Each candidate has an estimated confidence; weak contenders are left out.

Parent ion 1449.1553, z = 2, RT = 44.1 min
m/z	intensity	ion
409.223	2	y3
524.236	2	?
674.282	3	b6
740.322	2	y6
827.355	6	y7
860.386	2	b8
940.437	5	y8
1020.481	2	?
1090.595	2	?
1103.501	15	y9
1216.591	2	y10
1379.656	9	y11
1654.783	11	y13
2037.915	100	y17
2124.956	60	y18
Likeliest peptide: VGWSDEVSPGNDFQYIYLSSEDYAR (confidence 90%)
Modifications: none | Molecular formula: C130H181N31O45 | Protein match: Acetyl-CoA carboxylase 2 (ACC2, F4I1L3) | Protein positions: 1755-1779 | Measured neutral mass: 2896.296 Da | Order taken from the database: V1-E6, P9-D12, F13-Q14, S20-D22, Y23-R25

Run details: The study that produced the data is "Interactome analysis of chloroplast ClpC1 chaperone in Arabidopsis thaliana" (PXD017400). Source organism: Arabidopsis thaliana. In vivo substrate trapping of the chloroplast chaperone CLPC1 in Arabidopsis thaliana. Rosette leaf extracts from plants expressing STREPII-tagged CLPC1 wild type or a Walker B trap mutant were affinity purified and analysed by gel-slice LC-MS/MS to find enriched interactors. Experimental condition: material: rosette leaf, StrepTactin affinity eluate. The protein sample was treated with trypsin for digestion. Analysis was carried out on Q Exactive.